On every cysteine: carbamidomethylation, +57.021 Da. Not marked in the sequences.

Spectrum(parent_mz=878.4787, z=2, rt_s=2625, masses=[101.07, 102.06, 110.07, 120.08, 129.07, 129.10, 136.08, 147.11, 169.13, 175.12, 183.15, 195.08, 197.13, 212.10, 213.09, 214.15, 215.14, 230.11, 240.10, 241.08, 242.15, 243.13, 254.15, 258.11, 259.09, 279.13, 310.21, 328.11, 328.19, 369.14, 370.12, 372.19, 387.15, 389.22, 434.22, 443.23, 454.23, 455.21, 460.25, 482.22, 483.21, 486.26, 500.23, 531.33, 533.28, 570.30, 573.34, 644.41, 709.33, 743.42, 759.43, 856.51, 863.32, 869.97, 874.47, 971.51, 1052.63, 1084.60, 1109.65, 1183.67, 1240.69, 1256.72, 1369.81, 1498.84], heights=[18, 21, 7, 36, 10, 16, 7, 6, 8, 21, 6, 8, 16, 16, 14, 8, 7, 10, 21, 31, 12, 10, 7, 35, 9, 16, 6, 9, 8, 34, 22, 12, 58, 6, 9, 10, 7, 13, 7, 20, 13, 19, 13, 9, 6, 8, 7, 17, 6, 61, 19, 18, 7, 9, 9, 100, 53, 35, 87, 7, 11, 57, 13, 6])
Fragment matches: 175.12 = y(1)+; 434.22 = y(3)+; 533.28 = y(4)+; 743.42 = y(6)+; 856.51 = y(7)+; 1052.63 = y(9)+; 1109.65 = y(10)+; 1256.72 = y(11)+; 1369.81 = y(12)+; 1498.84 = y(13)+; 258.11 = b(2)+; 387.15 = b(3)+; 500.23 = b(4)+; 240.10 = b(2)-H2O+; 241.08 = b(2)-NH3+; 369.14 = b(3)-H2O+; 370.12 = b(3)-NH3+; 482.22 = b(4)-H2O+; 483.21 = b(4)-NH3+; 101.07 = a(1)+; 230.11 = a(2)+; 169.13 = int. PV-CO; 197.13 = int. PV; 215.14 = int. EI-CO; 243.13 = int. EI; 254.15 = int. GPV; 310.21 = int. PVL; 102.06 = imm. E; 120.08 = imm. F
Potential peptides:
1. QEEIFGPVLPIVCVR (prob. 99%)
Calculated mass: 1754.9389 Da | Precursor error: +2.2 ppm | Explained intensity: 60% | Source protein: Aldehyde dehydrogenase, dimeric NADP-preferring (ALDH3A1, P30838) | Location: 332-346 | Species: Homo sapiens

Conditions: The biological source of the sample is Homo sapiens. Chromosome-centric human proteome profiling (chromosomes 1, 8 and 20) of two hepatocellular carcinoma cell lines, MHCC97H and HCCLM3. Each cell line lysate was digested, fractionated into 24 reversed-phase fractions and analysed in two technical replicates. The sample: run type: fraction series; strain: MHCC97H; material: cells; health: hepatocellular carcinoma; method: Q Exactive, data-dependent LC-MS/MS. The experiment used HCD for fragmentation.